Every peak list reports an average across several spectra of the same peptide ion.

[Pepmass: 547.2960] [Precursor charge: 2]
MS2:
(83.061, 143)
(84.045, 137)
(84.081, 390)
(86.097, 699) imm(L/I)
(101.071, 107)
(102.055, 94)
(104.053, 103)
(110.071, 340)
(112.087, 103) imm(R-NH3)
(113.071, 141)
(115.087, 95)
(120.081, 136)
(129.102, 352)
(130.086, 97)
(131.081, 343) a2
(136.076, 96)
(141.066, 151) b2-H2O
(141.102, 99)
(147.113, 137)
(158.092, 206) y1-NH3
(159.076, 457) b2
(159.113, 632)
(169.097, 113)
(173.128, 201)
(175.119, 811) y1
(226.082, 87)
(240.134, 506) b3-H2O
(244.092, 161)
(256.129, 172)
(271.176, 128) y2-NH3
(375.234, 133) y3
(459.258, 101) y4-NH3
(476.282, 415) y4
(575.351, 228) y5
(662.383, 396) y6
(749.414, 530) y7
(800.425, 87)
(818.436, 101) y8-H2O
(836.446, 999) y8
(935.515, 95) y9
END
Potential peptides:
  ASVSSSVTSLR | 0.99
Mods: none
Calculated monoisotopic mass: 1092.5775 Da
Intensity explained: 62%
Bond coverage: 8 of 10
Order taken from the database: A1-S2, S9-L10

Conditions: organism=Escherichia coli. The spectra were recorded with HCD fragmentation.